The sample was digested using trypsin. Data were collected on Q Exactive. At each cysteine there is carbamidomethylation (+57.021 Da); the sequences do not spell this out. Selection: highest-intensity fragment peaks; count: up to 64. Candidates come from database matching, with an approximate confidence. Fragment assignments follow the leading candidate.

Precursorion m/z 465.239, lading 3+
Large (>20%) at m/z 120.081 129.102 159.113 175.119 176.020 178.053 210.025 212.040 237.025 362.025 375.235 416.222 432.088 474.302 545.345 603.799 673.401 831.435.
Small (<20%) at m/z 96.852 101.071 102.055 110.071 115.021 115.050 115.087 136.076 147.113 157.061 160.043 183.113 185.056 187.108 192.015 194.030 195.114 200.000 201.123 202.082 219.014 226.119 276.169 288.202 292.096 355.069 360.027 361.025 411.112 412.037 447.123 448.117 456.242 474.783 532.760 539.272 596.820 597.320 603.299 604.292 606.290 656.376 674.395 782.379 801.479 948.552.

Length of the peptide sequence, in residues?
Residue count: 12.

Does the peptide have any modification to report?
No, none.

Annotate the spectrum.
{"immonium Q": 101.071, "immonium E": 102.055, "immonium F": 120.081, "y1": 175.119, "b2-NH3": 185.056, "b2": 202.082, "y2": 288.202, "y3": 375.235, "y4": 474.302, "y8²⁺": 474.783, "y5": 545.345, "y10²⁺": 596.820, "y10²⁺ 13C": 597.320, "y6-NH3": 656.376, "y6": 673.401, "y7": 801.479, "y8": 948.552}

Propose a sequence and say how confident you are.
SNDEFKQAVSLR
Match confidence: almost certain

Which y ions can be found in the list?
y1, y2, y3, y4, y5, y6, y7, y8 and y10.

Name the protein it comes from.
Dynamin-like protein ARC5 (ARC5, Q84N64), residues 286 to 297; it is shared, with other genes numbering 3.

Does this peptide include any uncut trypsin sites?
missed=1; after K6.